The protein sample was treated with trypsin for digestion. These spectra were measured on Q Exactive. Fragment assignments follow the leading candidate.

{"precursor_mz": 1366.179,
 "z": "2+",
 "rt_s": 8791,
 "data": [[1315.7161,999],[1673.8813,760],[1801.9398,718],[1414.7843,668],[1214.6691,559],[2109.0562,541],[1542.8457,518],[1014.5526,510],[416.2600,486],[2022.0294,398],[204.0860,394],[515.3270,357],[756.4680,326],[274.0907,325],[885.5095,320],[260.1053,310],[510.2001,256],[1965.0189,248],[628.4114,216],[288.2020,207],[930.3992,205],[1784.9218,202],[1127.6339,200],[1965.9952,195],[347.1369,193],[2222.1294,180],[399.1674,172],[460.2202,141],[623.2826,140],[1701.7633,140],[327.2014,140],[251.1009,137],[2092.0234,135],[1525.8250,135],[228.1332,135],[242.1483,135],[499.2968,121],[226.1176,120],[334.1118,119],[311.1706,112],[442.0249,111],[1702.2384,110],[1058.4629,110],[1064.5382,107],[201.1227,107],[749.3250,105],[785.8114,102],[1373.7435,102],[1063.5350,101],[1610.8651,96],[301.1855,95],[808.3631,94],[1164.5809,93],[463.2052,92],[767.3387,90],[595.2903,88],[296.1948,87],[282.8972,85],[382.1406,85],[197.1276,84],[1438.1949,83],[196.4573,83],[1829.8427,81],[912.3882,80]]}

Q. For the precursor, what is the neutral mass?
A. 2730.343 Da, which is the difference m/z − 1.00728 multiplied by 2.

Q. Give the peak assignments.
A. 288.2020: y2 +LR | 416.2600: y3 +Q | 515.3270: y4 +V | 628.4114: y5 +L | 756.4680: y6 +Q | 885.5095: y7 +E | 1014.5526: y8 +E | 1127.6339: y9 +L | 1214.6691: y10 +S | 1315.7161: y11 +T | 1414.7843: y12 +V | 1542.8457: y13 +Q | 1673.8813: y14 +M | 1801.9398: y15 +Q | 1965.0189: y16 +Y | 2022.0294: y17 +G | 2109.0562: y18 +S | 2222.1294: y19 +L | 251.1009: b2 +YS | 382.1406: b3 +M | 510.2001: b4 +Q | 623.2826: b5 +L | 767.3387: b7 +SG | 930.3992: b8 +Y | 1058.4629: b9 +Q | 1525.8250: y13-NH3 | 1784.9218: y15-NH3 | 2092.0234: y18-NH3 | 749.3250: b7-H2O | 912.3882: b8-H2O | 595.2903: a5 | 201.1227: internal LS | 228.1332: internal QV | 242.1483: internal QL | 260.1053: internal MQ | 347.1369: internal SMQ | 460.2202: internal SMQL

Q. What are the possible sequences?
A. YSMQLSGYQMQVTSLEEQLVQLR (99%)